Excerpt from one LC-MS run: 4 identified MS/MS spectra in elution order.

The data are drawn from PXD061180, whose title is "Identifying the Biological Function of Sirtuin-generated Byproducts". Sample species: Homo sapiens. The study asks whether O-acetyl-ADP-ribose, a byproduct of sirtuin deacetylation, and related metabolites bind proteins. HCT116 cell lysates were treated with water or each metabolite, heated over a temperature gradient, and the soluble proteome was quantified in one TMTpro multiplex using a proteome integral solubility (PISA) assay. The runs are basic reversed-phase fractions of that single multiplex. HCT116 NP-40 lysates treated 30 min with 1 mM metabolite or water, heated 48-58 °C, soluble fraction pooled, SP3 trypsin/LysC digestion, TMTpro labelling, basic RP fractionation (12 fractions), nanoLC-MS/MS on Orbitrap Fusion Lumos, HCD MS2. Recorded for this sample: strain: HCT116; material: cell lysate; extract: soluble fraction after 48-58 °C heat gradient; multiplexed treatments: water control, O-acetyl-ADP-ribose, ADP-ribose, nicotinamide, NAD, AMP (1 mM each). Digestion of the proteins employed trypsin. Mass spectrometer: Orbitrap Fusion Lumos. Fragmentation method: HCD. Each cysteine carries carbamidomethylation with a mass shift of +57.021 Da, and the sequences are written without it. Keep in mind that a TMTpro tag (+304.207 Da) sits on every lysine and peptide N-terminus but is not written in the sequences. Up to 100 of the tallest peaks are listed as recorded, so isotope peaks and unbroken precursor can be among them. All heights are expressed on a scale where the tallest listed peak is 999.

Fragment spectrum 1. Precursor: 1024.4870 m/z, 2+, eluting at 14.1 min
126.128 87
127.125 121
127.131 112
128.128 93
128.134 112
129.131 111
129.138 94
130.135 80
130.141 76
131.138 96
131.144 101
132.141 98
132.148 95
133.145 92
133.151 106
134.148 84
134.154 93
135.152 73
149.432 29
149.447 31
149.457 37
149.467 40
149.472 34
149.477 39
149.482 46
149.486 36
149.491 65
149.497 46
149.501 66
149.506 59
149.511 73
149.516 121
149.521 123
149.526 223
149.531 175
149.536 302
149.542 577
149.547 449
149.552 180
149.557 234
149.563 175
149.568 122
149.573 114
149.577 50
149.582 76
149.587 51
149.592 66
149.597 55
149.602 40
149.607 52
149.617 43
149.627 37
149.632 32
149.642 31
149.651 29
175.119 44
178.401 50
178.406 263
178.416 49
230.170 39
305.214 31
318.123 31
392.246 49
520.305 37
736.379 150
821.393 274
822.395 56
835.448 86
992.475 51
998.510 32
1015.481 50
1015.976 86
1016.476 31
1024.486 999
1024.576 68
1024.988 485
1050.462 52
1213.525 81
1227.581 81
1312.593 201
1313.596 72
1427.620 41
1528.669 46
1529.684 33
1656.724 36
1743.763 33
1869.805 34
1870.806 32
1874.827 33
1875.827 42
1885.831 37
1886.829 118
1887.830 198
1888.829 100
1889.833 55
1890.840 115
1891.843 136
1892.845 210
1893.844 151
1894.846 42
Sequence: SQTDVYNDSTNLACR
Est. probability: 99%
Close rivals: none found
PTMs: only the fixed ones
Species: Homo sapiens
Matched peaks: 126.128 is reporter | 127.125 is reporter | 127.131 is reporter | 128.128 is reporter | 128.134 is reporter | 129.131 is reporter | 129.138 is reporter | 130.135 is reporter | 130.141 is reporter | 131.138 is reporter | 131.144 is reporter | 132.141 is reporter | 132.148 is reporter | 133.145 is reporter | 133.151 is reporter | 134.148 is reporter | 134.154 is reporter | 135.152 is reporter | 175.119 is y1+ | 305.214 is tag ion | 318.123 is y2-NH3+ | 392.246 is b1+ | 520.305 is b2+ | 736.379 is b4+ | 821.393 is y7+ | 822.395 is y7+ 13C | 835.448 is b5+ | 998.510 is b6+ | 1015.481 is parent-H2O++ | 1015.976 is parent-NH3++ | 1016.476 is parent-NH3++ 13C | 1024.486 is parent++ | 1024.988 is parent++ 13C | 1050.462 is y9+ | 1213.525 is y10+ | 1227.581 is b8+ | 1312.593 is y11+ | 1313.596 is y11+ 13C | 1427.620 is y12+ | 1528.669 is y13+ | 1529.684 is y13+ 13C | 1656.724 is y14+

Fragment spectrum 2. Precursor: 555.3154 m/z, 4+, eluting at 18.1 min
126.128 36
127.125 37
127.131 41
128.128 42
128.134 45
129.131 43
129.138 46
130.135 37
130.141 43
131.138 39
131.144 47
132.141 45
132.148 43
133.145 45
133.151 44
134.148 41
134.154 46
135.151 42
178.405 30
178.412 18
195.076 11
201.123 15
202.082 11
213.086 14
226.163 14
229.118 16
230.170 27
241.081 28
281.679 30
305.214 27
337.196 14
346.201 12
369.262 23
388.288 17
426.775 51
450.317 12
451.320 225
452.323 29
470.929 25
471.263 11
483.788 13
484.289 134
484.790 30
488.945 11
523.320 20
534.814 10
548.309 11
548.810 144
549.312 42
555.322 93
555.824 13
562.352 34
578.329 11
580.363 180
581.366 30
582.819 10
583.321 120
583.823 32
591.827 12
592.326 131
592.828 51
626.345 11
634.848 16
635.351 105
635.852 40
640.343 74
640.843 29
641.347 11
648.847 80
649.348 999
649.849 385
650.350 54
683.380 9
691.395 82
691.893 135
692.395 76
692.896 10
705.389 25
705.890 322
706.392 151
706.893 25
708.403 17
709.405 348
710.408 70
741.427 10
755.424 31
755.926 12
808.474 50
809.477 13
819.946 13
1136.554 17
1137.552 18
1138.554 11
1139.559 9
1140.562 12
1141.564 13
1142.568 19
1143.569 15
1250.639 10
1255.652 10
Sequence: KDDESNLVEEK
Est. probability: 99%
Close rivals: none found
PTMs: only the fixed ones
Species: Homo sapiens
Matched peaks: 126.128 is reporter | 127.125 is reporter | 127.131 is reporter | 128.128 is reporter | 128.134 is reporter | 129.131 is reporter | 129.138 is reporter | 130.135 is reporter | 130.141 is reporter | 131.138 is reporter | 131.144 is reporter | 132.141 is reporter | 132.148 is reporter | 133.145 is reporter | 133.151 is reporter | 134.148 is reporter | 134.154 is reporter | 135.151 is reporter | 201.123 is int(VE-CO) | 202.082 is int(SN) | 226.163 is y1++ | 229.118 is int(VE) | 281.679 is y2-H2O++ | 305.214 is tag ion | 346.201 is y3-H2O++ | 369.262 is b1++ | 426.775 is b2++ | 451.320 is y1+ | 452.323 is y1+ 13C | 484.289 is b3++ | 484.790 is b3++ 13C | 548.810 is b4++ | 549.312 is b4++ 13C | 562.352 is y2-H2O+ | 580.363 is y2+ | 581.366 is y2+ 13C | 583.321 is b5-H2O++ | 583.823 is b5-H2O++ 13C | 592.326 is b5++ | 592.828 is b5++ 13C | 626.345 is y8++ | 640.343 is b6-H2O++ | 640.843 is b6-H2O++ 13C | 641.347 is b6-H2O++ 13C2 | 649.348 is b6++ | 649.849 is b6++ 13C | 650.350 is b6++ 13C2 | 691.395 is y3-H2O+ | 705.890 is b7++ | 706.392 is b7++ 13C | 706.893 is b7++ 13C2 | 709.405 is y3+ | 710.408 is y3+ 13C | 755.424 is b8++ | 755.926 is b8++ 13C | 808.474 is y4+ | 809.477 is y4+ 13C | 819.946 is b9++

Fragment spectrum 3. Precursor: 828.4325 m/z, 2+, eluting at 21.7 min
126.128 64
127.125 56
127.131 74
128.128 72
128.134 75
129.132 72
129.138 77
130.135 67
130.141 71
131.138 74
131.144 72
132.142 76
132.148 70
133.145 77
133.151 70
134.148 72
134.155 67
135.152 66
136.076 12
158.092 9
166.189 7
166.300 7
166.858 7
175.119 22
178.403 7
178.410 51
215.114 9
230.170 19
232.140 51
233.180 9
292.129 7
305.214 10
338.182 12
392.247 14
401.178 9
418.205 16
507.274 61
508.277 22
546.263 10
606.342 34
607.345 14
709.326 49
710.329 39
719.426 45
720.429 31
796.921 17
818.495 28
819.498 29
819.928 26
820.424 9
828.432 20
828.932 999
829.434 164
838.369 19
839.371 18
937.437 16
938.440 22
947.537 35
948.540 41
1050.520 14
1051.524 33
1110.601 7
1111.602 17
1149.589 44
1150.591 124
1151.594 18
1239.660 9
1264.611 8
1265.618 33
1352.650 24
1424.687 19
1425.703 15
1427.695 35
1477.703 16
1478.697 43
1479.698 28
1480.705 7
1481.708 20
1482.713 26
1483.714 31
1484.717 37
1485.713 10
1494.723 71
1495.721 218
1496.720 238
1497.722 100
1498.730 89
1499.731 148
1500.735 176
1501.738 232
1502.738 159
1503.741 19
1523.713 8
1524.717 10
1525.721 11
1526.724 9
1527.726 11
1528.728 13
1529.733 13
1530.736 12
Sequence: SDVLVEYQGEGR
Est. probability: 99%
Close rivals: none found
PTMs: only the fixed ones
Species: Homo sapiens
Matched peaks: 126.128 is reporter | 127.125 is reporter | 127.131 is reporter | 128.128 is reporter | 128.134 is reporter | 129.132 is reporter | 129.138 is reporter | 130.135 is reporter | 130.141 is reporter | 131.138 is reporter | 131.144 is reporter | 132.142 is reporter | 132.148 is reporter | 133.145 is reporter | 133.151 is reporter | 134.148 is reporter | 134.155 is reporter | 135.152 is reporter | 136.076 is Y immonium | 158.092 is y1-NH3+ | 175.119 is y1+ | 215.114 is y2-NH3+ | 232.140 is y2+ | 305.214 is tag ion | 392.247 is b1+ | 401.178 is y4-NH3+ | 418.205 is y4+ | 507.274 is b2+ | 508.277 is b2+ 13C | 546.263 is y5+ | 606.342 is b3+ | 607.345 is b3+ 13C | 709.326 is y6+ | 710.329 is y6+ 13C | 719.426 is b4+ | 720.429 is b4+ 13C | 818.495 is b5+ | 819.498 is b5+ 13C | 828.432 is parent++ | 838.369 is y7+ | 839.371 is y7+ 13C | 937.437 is y8+ | 947.537 is b6+ | 948.540 is b6+ 13C | 1050.520 is y9+ | 1110.601 is b7+ | 1149.589 is y10+ | 1264.611 is y11+

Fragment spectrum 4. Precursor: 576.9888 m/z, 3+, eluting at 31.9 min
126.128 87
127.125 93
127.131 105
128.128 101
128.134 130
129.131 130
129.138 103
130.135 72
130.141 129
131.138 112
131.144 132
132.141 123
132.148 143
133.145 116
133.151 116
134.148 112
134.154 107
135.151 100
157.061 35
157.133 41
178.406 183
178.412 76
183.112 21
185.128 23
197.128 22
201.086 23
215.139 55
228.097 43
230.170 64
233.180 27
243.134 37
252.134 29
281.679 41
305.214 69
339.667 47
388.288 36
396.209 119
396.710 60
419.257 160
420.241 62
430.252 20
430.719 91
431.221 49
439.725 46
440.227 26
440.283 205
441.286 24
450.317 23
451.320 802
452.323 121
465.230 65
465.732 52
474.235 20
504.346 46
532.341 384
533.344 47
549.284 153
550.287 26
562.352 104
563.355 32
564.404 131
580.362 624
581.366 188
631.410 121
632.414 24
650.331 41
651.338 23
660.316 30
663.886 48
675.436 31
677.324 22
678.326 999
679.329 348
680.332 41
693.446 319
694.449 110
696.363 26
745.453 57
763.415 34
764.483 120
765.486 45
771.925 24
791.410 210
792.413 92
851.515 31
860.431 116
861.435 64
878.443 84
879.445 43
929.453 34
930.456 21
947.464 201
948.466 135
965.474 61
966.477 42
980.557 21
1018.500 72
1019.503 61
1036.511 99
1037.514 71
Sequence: DEELSSALEK
Est. probability: 99%
Close rivals: none found
PTMs: only the fixed ones
Species: Homo sapiens
Matched peaks: 126.128 is reporter | 127.125 is reporter | 127.131 is reporter | 128.128 is reporter | 128.134 is reporter | 129.131 is reporter | 129.138 is reporter | 130.135 is reporter | 130.141 is reporter | 131.138 is reporter | 131.144 is reporter | 132.141 is reporter | 132.148 is reporter | 133.145 is reporter | 133.151 is reporter | 134.148 is reporter | 134.154 is reporter | 135.151 is reporter | 157.133 is int(AL-CO) | 185.128 is int(AL) | 215.139 is int(EL-CO) | 243.134 is int(EL) | 281.679 is y2-H2O++ | 305.214 is tag ion | 420.241 is b1+ | 451.320 is y1+ | 452.323 is y1+ 13C | 549.284 is b2+ | 550.287 is b2+ 13C | 562.352 is y2-H2O+ | 563.355 is y2-H2O+ 13C | 580.362 is y2+ | 581.366 is y2+ 13C | 650.331 is a3+ | 651.338 is a3+ 13C | 660.316 is b3-H2O+ | 675.436 is y3-H2O+ | 678.326 is b3+ | 679.329 is b3+ 13C | 680.332 is b3+ 13C2 | 693.446 is y3+ | 694.449 is y3+ 13C | 763.415 is a4+ | 764.483 is y4+ | 765.486 is y4+ 13C | 791.410 is b4+ | 792.413 is b4+ 13C | 851.515 is y5+ | 860.431 is b5-H2O+ | 861.435 is b5-H2O+ 13C | 878.443 is b5+ | 879.445 is b5+ 13C | 947.464 is b6-H2O+ | 948.466 is b6-H2O+ 13C | 965.474 is b6+ | 966.477 is b6+ 13C | 1018.500 is b7-H2O+ | 1019.503 is b7-H2O+ 13C | 1036.511 is b7+ | 1037.514 is b7+ 13C